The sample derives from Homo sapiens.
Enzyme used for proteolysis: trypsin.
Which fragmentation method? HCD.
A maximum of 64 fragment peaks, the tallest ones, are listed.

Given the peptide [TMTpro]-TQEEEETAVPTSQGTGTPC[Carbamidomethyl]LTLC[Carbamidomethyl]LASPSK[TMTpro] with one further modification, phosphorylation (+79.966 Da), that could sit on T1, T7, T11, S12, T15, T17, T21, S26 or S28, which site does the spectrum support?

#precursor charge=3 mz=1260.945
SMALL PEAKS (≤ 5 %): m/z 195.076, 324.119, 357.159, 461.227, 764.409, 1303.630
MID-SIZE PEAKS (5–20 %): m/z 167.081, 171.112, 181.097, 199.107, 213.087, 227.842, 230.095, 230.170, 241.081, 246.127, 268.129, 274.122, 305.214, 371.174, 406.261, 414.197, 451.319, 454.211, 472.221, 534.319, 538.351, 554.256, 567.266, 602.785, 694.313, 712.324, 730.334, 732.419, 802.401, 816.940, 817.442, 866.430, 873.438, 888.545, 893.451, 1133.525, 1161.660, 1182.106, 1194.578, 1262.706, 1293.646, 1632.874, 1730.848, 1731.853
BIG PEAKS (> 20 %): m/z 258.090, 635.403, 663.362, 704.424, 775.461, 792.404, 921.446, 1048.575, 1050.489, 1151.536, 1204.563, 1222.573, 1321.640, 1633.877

The assignment to S26 agrees with y2 at 538.351 and y3 at 635.403, while the assignment to S28 does not. The assignment to S26 agrees with y4 at 802.401 and y5 at 873.438, while the assignment to T21 does not. The observation of y4 at 802.401, y5 at 873.438 and y12 at 1730.848 is consistent with S26 and inconsistent with T17. Site assignment: S26 ([TMTpro]-TQEEEETAVPTSQGTGTPC[Carbamidomethyl]LTLC[Carbamidomethyl]LAS[Phospho]PSK[TMTpro]).

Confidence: very high, 99%
Assigned peaks: 171.112: int AV | 181.097: int PT-18 | 199.107: int PT | 230.095: int PC[Carbamidomethyl]-28 | 246.127: int C[Carbamidomethyl]L-28 | 258.090: int PC[Carbamidomethyl] | 274.122: int C[Carbamidomethyl]L | 305.214: whole tag | 371.174: int PC[Carbamidomethyl]L | 406.261: b1 | 414.197: int PTSQ | 451.319: y1 | 472.221: int TPC[Carbamidomethyl]L | 534.319: b2 | 538.351: y2 | 635.403: y3 | 663.362: b3 | 704.424: y4-98 | 764.409: a4 | 775.461: y5-98 | 792.404: b4 | 802.401: y4 | 816.940: y12-98(2+) | 817.442: y12-98(2+) M+1 | 873.438: y5 | 888.545: y6-98 | 893.451: a5 | 921.446: b5 | 1048.575: y7-98 | 1050.489: b6 | 1133.525: b7-18 | 1151.536: b7 | 1161.660: y8-98 | 1194.578: a8 | 1204.563: b8-18 | 1222.573: b8 | 1262.706: y9-98 | 1293.646: a9 | 1303.630: b9-18 | 1321.640: b9 | 1632.874: y12-98 | 1633.877: y12-98 M+1 | 1730.848: y12 | 1731.853: y12 M+1